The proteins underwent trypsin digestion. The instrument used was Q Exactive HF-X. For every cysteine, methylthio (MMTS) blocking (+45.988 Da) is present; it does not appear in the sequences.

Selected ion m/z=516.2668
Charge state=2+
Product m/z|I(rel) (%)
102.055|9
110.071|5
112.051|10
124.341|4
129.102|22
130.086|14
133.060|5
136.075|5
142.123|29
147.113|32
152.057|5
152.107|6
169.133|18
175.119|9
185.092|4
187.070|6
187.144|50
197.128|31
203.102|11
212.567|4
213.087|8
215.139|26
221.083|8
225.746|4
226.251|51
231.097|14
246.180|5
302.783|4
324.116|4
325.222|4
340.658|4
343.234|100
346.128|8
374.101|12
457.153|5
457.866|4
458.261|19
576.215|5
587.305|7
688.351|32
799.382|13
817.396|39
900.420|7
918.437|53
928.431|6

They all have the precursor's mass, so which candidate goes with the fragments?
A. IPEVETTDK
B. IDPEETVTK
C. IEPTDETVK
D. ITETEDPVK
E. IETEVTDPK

The answer is D. Per candidate, the matched b and y ions number 2 for A, 2 for B, 3 for C, 9 for D and 3 for E.

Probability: 0.99
Fragment assignments: 147.113 y1+, 246.180 y2+, 343.234 y3+, 458.261 y4+, 587.305 y5+, 688.351 y6+, 817.396 y7+, 918.437 y8+, 215.139 b2+, 129.102 y1-H2O+, 130.086 y1-NH3+, 325.222 y3-H2O+, 799.382 y7-H2O+, 197.128 b2-H2O+, 187.144 a2+, 185.092 internal DP-CO, 203.102 internal TE-CO, 213.087 internal DP, 231.097 internal TE, 102.055 Imm-E